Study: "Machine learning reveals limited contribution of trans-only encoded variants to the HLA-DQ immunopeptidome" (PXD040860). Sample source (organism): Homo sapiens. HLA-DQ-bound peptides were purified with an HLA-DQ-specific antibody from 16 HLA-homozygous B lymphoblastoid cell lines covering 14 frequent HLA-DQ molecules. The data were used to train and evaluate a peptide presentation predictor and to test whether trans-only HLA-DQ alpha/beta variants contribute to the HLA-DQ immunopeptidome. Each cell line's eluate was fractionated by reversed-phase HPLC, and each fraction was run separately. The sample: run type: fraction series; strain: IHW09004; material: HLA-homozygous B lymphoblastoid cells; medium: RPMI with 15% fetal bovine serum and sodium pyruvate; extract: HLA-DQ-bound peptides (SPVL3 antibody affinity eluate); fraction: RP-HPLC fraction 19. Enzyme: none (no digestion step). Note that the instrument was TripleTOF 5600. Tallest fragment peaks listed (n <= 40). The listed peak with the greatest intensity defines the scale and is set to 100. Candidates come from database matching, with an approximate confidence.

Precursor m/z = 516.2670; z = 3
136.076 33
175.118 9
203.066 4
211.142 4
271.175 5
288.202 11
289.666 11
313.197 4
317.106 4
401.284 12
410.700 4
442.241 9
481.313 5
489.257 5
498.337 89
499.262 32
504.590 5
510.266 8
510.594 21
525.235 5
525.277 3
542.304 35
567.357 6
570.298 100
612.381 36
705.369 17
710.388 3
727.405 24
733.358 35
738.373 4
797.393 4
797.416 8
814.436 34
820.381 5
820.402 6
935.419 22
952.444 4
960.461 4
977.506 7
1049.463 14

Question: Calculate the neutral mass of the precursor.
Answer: Using (m/z − 1.00728) × 3, the mass is 1545.779 Da.

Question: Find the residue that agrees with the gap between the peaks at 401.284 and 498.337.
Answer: With a residue mass of 97.053, proline (P) matches the gap of 97.053.

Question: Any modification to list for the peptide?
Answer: No reportable modification.

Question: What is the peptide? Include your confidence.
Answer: RGVEGAYSDNPIIR - 0.99

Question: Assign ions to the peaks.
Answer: 136.076 immonium Y | 175.118 y1 | 203.066 internal SD | 211.142 internal PI | 271.175 y2-NH3 | 288.202 y2 | 313.197 b3 | 317.106 internal SDN | 401.284 y3 | 410.700 b8^2+ | 442.241 b4 | 481.313 y4-NH3 | 489.257 y8^2+ | 498.337 y4 | 499.262 b5 | 510.266 parent-H2O^3+ | 510.594 parent-NH3^3+ | 525.235 b10^2+ | 542.304 a6 | 570.298 b6 | 612.381 y5 | 705.369 a7 | 710.388 y6-NH3 | 727.405 y6 | 733.358 b7 | 797.416 y7-NH3 | 814.436 y7 | 820.402 b8 | 935.419 b9 | 960.461 y8-NH3 | 977.506 y8 | 1049.463 b10